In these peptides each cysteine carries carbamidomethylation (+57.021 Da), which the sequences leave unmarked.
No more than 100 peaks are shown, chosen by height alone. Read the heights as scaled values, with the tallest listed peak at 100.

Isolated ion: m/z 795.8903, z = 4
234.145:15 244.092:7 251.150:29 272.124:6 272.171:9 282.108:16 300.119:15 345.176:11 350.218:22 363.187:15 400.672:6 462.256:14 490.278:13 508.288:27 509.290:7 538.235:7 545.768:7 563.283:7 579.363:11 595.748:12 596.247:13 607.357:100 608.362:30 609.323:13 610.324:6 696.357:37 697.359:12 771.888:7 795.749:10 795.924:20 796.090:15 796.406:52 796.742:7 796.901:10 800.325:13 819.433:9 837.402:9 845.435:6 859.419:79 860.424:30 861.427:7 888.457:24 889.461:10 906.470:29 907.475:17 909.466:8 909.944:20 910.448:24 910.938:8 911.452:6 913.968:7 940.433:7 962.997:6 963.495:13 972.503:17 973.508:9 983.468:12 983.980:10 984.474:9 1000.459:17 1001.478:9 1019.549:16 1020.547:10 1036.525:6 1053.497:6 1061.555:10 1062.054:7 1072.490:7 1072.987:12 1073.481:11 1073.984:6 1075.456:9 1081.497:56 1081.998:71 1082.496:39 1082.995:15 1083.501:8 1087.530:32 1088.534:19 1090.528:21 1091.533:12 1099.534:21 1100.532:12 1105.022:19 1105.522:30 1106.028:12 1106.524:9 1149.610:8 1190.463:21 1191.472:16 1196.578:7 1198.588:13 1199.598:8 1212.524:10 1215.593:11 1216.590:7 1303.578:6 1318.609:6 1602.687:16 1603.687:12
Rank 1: LHVSAVPDSLPCREQEFQDIYSFVESK (confident)
Modified residues: only the fixed ones
Explained intensity: 69%
Measured neutral mass: 3179.532 Da
Peak annotations: [(607.357, "b(6)"), (859.419, "y(7)"), (1081.998, "y(17)²⁺ isotope"), (1081.497, "y(17)²⁺"), (1082.496, "y(17)²⁺ 2nd isotope"), (696.357, "y(6)"), (1087.530, "y(9)"), (608.362, "b(6) isotope"), (860.424, "y(7) isotope"), (1105.522, "b(19)²⁺ isotope"), (906.470, "b(9)"), (251.150, "b(2)"), (508.288, "b(5)"), (888.457, "b(9)-H2O"), (910.448, "b(16)²⁺ isotope"), (350.218, "b(3)"), (909.944, "b(16)²⁺"), (1105.022, "b(19)²⁺"), (1088.534, "y(9) isotope"), (972.503, "y(8)"), (907.475, "b(9) isotope"), (282.108, "internal PDS-H2O"), (1019.549, "b(10)"), (1082.995, "y(17)²⁺ 3rd isotope"), (300.119, "internal PDS"), (234.145, "y(2)"), (363.187, "y(3)"), (462.256, "y(4)"), (490.278, "b(5)-H2O"), (609.323, "y(5)"), (800.325, "internal PCREQE"), (697.359, "y(6) isotope"), (1072.987, "y(17)-NH3²⁺"), (983.468, "b(17)²⁺"), (1106.028, "b(19)²⁺ 2nd isotope"), (1073.481, "y(17)-NH3²⁺ isotope"), (1215.593, "y(10)"), (579.363, "a(6)"), (345.176, "y(3)-H2O"), (889.461, "b(9)-H2O isotope"), (983.980, "b(17)²⁺ isotope"), (1020.547, "b(10) isotope"), (819.433, "b(8)"), (984.474, "b(17)²⁺ 2nd isotope"), (973.508, "y(8) isotope"), (1106.524, "b(19)²⁺ 3rd isotope"), (910.938, "b(16)²⁺ 2nd isotope"), (1072.490, "y(17)-H2O²⁺"), (861.427, "y(7) 2nd isotope"), (244.092, "internal QD"), (509.290, "b(5) isotope"), (1216.590, "y(10) isotope"), (610.324, "y(5) isotope"), (911.452, "b(16)²⁺ 3rd isotope"), (1073.984, "y(17)-NH3²⁺ 2nd isotope")]

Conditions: The specimen is from Mus musculus. Conditions of this sample: strain: E14TG2a embryonic stem cells; material: nuclear extract; genotype: 3xHA-E2F6 expressing; treatment: anti-HA immunoprecipitation. The instrument in this experiment was Q Exactive Plus.